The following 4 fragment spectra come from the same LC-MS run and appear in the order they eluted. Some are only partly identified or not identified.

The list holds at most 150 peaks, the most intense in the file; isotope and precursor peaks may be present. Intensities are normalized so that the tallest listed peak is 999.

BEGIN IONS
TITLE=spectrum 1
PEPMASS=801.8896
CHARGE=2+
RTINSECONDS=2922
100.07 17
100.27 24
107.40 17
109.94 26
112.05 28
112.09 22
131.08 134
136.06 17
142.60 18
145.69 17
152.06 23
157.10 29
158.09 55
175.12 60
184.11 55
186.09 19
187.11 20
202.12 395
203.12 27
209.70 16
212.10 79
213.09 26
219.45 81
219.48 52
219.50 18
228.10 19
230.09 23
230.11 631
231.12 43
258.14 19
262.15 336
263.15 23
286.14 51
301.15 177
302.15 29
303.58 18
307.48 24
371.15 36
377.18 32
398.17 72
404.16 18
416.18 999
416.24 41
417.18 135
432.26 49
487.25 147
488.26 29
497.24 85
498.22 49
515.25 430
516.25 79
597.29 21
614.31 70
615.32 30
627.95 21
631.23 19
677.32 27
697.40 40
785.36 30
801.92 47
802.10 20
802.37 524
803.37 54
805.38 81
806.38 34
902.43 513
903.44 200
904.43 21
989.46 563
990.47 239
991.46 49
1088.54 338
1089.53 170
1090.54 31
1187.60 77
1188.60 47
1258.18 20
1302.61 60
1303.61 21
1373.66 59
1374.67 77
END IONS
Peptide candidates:
- [Carbamidomethyl]-TAADVVSPGANSVDSR	0.55
Peak labels: y1 (175.12), y2 (262.15), y3 (377.18), y6 (677.32), y8 (805.38), y9 (902.43), y10 (989.46), y11 (1088.54), y12 (1187.60), y14 (1373.66), b2 (230.11), b3 (301.15), b4 (416.18), b5 (515.25), b6 (614.31), y1-NH3 (158.09), b2-H2O (212.10), b4-H2O (398.17), b5-H2O (497.24), a1 (131.08), a2 (202.12), a5 (487.25), internal AN (186.09), internal VS (187.11), internal ADV (286.14), R-NH3 immonium (112.09), a2 isotope (203.12), b2 isotope (231.12), y2 isotope (263.15), b4 isotope (417.18), a5 isotope (488.26), b5 isotope (516.25), b6 isotope (615.32), y8 isotope (806.38), y9 isotope (903.44), y9 2nd isotope (904.43), y10 isotope (990.47), y11 isotope (1089.53), y11 2nd isotope (1090.54), y12 isotope (1188.60)

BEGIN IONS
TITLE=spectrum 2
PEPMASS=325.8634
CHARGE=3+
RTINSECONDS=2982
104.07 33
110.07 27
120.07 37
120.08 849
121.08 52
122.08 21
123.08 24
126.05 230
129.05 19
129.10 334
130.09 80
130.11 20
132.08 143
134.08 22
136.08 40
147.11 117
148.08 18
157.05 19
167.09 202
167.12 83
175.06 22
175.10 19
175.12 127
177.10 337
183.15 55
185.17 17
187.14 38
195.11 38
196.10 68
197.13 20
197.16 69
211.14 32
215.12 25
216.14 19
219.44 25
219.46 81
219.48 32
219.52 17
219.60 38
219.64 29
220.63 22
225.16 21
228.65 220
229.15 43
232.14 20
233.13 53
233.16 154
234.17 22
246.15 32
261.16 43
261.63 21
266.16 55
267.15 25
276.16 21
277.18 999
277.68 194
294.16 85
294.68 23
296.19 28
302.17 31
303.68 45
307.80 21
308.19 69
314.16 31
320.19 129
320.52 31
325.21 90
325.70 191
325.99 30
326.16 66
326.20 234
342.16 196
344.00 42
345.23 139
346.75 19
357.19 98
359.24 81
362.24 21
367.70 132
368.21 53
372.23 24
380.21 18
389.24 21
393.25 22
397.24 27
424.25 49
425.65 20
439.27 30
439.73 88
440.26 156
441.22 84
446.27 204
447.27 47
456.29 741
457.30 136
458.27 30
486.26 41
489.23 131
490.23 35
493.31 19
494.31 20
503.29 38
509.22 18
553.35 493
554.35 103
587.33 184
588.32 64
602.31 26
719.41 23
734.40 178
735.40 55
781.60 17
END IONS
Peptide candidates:
- KLFFH[Carbamidomethyl]VK	0.75
Peak labels: y1 (147.11), y3 (440.26), y3++ (220.63), y4 (587.33), y5 (734.40), y5++ (367.70), y6++ (424.25), y1-H2O (129.10), y1-NH3 (130.09), b2-NH3 (225.16), b3-NH3 (372.23), b5-NH3++ (357.19), parent-NH3+++ (320.19), internal FFH[Carbamidomethyl] (489.23), internal LFFH[Carbamidomethyl] (602.31), H immonium (110.07), F immonium (120.08), F immonium isotope (121.08), y1-H2O isotope (130.11), parent-NH3+++ isotope (320.52), y5++ isotope (368.21), internal FFH[Carbamidomethyl] isotope (490.23), y5 isotope (735.40)

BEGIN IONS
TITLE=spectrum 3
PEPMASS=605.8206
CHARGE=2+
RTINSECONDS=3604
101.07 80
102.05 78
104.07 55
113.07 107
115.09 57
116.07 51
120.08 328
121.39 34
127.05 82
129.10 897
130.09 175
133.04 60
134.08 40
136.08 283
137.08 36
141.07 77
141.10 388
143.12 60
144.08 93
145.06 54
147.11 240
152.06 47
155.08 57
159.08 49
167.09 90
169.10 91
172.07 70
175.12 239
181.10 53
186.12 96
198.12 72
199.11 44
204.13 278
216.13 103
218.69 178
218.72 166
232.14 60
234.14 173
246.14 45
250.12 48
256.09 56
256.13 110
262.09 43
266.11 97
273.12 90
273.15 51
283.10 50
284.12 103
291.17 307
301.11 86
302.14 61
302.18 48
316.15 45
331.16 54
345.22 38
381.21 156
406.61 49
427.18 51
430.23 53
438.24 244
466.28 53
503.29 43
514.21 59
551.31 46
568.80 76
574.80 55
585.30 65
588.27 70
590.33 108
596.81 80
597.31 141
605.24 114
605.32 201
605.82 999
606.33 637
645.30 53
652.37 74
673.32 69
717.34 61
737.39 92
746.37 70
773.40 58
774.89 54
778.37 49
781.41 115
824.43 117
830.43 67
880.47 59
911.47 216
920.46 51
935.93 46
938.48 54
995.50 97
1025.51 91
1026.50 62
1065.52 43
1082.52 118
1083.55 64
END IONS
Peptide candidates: no confident match

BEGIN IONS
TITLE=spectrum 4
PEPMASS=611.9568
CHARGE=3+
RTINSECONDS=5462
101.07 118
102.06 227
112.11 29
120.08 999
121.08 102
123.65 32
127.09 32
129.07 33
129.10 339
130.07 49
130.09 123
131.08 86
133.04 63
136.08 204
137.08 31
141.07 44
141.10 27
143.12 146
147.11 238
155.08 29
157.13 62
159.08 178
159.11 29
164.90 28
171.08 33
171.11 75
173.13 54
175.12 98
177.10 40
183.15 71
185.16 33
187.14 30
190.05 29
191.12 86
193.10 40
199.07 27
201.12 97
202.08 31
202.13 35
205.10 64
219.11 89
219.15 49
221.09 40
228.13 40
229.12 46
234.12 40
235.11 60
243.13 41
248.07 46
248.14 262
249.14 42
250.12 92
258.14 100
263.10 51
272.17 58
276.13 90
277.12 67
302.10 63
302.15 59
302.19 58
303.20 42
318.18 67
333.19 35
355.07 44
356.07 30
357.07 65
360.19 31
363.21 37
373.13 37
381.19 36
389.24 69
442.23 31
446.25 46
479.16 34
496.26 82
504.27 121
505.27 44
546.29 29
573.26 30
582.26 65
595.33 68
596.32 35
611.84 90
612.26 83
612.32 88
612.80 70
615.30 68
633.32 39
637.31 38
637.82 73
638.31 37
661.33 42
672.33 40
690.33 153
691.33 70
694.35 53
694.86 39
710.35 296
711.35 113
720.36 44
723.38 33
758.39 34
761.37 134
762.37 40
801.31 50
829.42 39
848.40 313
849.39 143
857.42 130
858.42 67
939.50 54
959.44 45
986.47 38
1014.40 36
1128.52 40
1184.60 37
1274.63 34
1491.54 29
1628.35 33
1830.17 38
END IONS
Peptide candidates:
- KFGYVDFESAE[Carbamidomethyl]DLEK	0.75
Peak labels: y1 (147.11), y3 (389.24), y4 (504.27), y5 (690.33), y6 (761.37), y6++ (381.19), y7 (848.40), b4 (496.26), b5 (595.33), b6 (710.35), b7 (857.42), b8 (986.47), y1-H2O (129.10), y1-NH3 (130.09), y2-H2O (258.14), a7 (829.42), internal AE[Carbamidomethyl]D (373.13), E immonium (102.06), F immonium (120.08), Y immonium (136.08), F immonium isotope (121.08), Y immonium isotope (137.08), y4 isotope (505.27), y5 isotope (691.33), b6 isotope (711.35), y6 isotope (762.37), y7 isotope (849.39), b7 isotope (858.42)

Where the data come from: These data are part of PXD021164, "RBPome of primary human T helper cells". The material is from Homo sapiens. Conditions of this sample: material: CD4+ T helper cells (TH0 culture); treatment: UV crosslinking; extract: oligo-dT RNA interactome capture eluate, RNase treated. Proteolysis: trypsin. Fragmentation was carried out by HCD, with Q Exactive HF as the instrument.